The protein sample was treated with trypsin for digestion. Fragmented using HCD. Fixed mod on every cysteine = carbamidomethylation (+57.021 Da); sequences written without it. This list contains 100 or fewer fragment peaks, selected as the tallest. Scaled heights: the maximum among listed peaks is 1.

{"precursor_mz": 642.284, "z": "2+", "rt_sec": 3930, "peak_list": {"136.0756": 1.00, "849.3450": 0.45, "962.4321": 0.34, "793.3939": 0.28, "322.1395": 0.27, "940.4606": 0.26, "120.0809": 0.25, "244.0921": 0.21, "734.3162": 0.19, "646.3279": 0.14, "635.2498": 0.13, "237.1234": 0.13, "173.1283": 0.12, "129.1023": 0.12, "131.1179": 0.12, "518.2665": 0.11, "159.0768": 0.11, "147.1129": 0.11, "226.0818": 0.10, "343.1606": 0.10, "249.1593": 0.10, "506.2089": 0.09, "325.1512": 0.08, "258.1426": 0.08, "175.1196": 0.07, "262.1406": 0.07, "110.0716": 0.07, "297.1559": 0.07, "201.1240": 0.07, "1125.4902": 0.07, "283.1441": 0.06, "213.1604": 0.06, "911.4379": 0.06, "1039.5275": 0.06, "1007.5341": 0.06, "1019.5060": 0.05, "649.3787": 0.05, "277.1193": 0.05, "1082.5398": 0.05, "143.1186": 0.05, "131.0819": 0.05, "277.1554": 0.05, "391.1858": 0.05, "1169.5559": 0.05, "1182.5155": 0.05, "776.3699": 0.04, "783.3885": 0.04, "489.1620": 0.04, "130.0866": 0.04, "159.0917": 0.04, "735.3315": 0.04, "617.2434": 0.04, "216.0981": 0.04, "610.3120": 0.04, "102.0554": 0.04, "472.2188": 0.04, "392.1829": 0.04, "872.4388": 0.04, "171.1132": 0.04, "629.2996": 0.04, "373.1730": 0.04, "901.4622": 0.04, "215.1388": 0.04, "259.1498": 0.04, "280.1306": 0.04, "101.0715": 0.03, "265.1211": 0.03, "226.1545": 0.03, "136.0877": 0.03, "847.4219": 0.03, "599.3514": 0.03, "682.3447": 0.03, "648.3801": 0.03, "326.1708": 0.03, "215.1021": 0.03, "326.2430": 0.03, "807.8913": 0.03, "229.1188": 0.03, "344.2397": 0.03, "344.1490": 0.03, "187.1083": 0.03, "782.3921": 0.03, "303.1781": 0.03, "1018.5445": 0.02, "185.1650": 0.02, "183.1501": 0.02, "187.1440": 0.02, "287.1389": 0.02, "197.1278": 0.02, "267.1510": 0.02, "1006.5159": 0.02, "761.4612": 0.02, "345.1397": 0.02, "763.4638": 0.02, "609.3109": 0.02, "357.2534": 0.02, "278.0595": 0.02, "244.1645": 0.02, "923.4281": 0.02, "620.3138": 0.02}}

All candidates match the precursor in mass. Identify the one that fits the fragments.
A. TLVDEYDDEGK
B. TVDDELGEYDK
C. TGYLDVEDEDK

TGYLDVEDEDK, listed as C.

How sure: 0.99
Peak assignments:
immonium E	102.0554
y1-H2O	129.1023
y1-NH3	130.0866
a2	131.0819
immonium Y	136.0756
y1	147.1129
b2	159.0768
y2	262.1406
b3	322.1395
y3-H2O	373.1730
y3	391.1858
internal-YLD	392.1829
y4	506.2089
y5-H2O	617.2434
y5	635.2498
y6	734.3162
y7	849.3450
y8	962.4321
y9	1125.4902
y10	1182.5155